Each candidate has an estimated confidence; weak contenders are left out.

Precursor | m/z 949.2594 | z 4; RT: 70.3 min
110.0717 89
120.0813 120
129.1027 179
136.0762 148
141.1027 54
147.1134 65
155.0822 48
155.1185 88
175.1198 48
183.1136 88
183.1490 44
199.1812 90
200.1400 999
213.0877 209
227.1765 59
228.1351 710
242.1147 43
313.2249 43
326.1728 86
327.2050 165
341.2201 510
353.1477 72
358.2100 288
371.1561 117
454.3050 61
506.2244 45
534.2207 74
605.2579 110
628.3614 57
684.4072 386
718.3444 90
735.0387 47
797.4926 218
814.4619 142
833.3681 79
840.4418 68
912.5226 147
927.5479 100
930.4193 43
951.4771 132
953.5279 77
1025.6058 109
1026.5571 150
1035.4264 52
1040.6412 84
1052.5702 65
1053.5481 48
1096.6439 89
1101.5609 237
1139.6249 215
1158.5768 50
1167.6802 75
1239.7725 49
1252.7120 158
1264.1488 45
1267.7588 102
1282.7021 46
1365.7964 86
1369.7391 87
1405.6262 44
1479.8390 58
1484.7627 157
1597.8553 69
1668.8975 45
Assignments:
147.1134	y1 +K
358.2100	y3 +PN
684.4072	y6 +PTK
797.4926	y7 +L
912.5226	y8 +D
1025.6058	y9 +L
1096.6439	y10 +A
1167.6802	y11 +A
1282.7021	y12 +D
1369.7391	y13 +S
1484.7627	y14 +D
1597.8553	y15 +I
1668.8975	y16 +A
1101.5609	y21^2
1264.1488	y24^2 +PDI
228.1351	b2 +NI
341.2201	b3 +L
454.3050	b4 +I
1267.7588	b12
1479.8390	b14 +PD
129.1027	y1-H2O
200.1400	a2
313.2249	a3
155.0822	int PG
199.1812	int IL-CO
213.0877	int PD
227.1765	int IL
242.1147	int PGS
326.1728	int IPD
327.2050	int PTK
371.1561	int PGSE
534.2207	int PGSEY
605.2579	int PGSEYA
120.0813	imm. F
136.0762	imm. Y
Proposed sequence: NILISVGGRPFIPDIPGSEYAIDSDAALDLPTKPNK (prob. 99%)
Formula: C171H273N43O54
Calculated mass: 3792.9938 Da
Precursor mass error: +3.9 ppm
Share of listed intensity explained: 72%
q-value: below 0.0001
Order not shown by the fragments: N1-I2, S5-I12, P13-D14, P16-Y20, P31-K33, P34-N35

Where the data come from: The digesting enzyme was trypsin. Fragmentation | HCD.